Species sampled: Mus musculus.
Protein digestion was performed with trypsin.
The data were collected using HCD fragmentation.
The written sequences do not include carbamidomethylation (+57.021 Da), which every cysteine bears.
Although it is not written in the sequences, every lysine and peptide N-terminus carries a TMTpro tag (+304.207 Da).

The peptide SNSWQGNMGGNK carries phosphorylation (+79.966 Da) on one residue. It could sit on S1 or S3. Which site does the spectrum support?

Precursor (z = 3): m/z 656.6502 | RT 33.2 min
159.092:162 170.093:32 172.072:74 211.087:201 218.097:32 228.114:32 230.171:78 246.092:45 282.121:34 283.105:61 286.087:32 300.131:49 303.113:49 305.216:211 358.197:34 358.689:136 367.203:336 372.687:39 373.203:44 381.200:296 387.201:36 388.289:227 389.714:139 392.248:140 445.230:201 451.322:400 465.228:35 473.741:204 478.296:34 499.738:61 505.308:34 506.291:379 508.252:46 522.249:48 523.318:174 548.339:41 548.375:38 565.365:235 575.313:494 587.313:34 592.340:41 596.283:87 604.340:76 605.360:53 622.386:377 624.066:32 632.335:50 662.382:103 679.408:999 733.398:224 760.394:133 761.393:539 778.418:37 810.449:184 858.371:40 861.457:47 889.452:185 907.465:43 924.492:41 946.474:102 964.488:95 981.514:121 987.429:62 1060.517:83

The modified site is S3, giving SNS[Phospho]WQGNMGGNK. Placement on S3 fits b1 at 392.248 and b2 at 506.291; placement on S1 does not.

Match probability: 0.99
Annotated peaks: 159.092: Imm-W; 172.072: int. GN; 218.097: int. NM-CO; 246.092: int. NM; 300.131: int. QGN; 303.113: int. GNM; 305.216: intact tag; 392.248: b1; 451.322: y1; 478.296: a2; 506.291: b2; 548.339: y2-NH3; 565.365: y2; 575.313: b3-H3PO4; 605.360: y3-NH3; 622.386: y3; 662.382: y4-NH3; 679.408: y4; 761.393: b4-H3PO4; 810.449: y5; 889.452: b5-H3PO4; 907.465: y6-NH3; 924.492: y6; 946.474: b6-H3PO4; 964.488: y7-NH3; 981.514: y7; 987.429: b5; 1060.517: b7-H3PO4